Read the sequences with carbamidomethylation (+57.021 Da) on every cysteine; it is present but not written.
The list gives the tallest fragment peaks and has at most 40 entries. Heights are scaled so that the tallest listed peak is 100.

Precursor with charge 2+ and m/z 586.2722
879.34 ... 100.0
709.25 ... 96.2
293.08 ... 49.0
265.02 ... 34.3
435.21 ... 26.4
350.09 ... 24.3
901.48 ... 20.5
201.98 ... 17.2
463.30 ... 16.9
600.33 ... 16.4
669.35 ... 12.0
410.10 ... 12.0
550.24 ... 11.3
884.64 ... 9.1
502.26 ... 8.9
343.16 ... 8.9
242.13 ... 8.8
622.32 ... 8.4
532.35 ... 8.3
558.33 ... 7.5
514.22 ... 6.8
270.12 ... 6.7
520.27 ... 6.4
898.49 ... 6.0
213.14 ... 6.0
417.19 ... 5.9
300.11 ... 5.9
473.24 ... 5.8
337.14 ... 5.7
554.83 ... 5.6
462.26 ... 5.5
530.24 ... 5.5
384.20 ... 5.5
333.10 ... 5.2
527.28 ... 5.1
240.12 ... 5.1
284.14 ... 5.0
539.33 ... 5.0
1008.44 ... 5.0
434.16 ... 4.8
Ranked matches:
  YEGISCDTVK (very strong)
Modifications: only the fixed ones
Chemical formula: C49H78N12O19S
Mass error: +6.1 ppm
Intensity explained: 64%
Bond coverage: 6 of 9
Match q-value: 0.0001
Measured neutral mass: 1170.530 Da
Order not shown by the fragments: D7-K10
Assignments: 265.02 (a2), 293.08 (b2), 333.10 (b3-NH3), 350.09 (b3), 435.21 (a4), 462.26 (y4), 463.30 (b4), 532.35 (b5-H2O), 550.24 (b5), 622.32 (y5), 709.25 (y6), 879.34 (y8), 1008.44 (y9)

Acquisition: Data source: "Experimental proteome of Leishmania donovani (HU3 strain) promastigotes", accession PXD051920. The biological material was derived from Leishmania donovani. Digest: trypsin. Data acquired on LTQ Orbitrap Velos. Fragment masses are of low resolution, good to about 0.5 m/z.